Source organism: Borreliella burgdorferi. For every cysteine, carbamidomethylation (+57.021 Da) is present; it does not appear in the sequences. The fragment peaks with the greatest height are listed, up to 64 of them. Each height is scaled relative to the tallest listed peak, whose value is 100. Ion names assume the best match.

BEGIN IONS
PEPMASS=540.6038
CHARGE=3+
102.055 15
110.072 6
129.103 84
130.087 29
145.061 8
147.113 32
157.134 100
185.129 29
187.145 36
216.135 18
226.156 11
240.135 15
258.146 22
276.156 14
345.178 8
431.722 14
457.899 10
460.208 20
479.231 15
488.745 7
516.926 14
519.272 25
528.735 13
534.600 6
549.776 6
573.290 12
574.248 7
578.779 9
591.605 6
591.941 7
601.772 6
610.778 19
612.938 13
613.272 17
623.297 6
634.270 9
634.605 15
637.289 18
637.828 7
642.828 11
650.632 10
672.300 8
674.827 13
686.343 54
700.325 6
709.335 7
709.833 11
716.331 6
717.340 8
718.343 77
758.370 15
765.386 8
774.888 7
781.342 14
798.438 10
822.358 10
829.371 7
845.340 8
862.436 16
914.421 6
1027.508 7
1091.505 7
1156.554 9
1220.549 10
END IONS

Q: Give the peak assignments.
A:
147.113  y1 +K
276.156  y2 +E
637.289  y5 +DM(ox)V
765.386  y6 +K
862.436  y7 +P
431.722  y7 2+
488.745  y8 2+ +N
1091.505  y9 +D
1220.549  y10 +E
610.778  y10 2+
674.827  y11 2+ +K
718.343  y12 2+ +S
479.231  y12 3+
774.888  y13 2+ +L
516.926  y13 3+
185.129  b2 +AL
758.370  b7
549.776  b10 2+ +PKD
623.297  b11 2+ +M(ox)
129.103  y1-H2O
130.087  y1-NH3
258.146  y2-H2O
573.290  y5-CH4SO
798.438  y7-CH4SO
1027.508  y9-CH4SO
1156.554  y10-CH4SO
578.779  y10-CH4SO 2+
601.772  y10-H2O 2+
642.828  y11-CH4SO 2+
686.343  y12-CH4SO 2+
709.335  y12-H2O 2+
709.833  y12-NH3 2+
157.134  a2
519.272  precursor-CH4SO 3+
534.600  precursor-H2O 3+
216.135  SK internal
226.156  PK internal
345.178  SKE internal
460.208  SKED internal
716.331  PKDM(ox)VE internal
102.055  E immonium

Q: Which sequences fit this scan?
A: ALSKEDNPKDM(ox)VEK (0.99)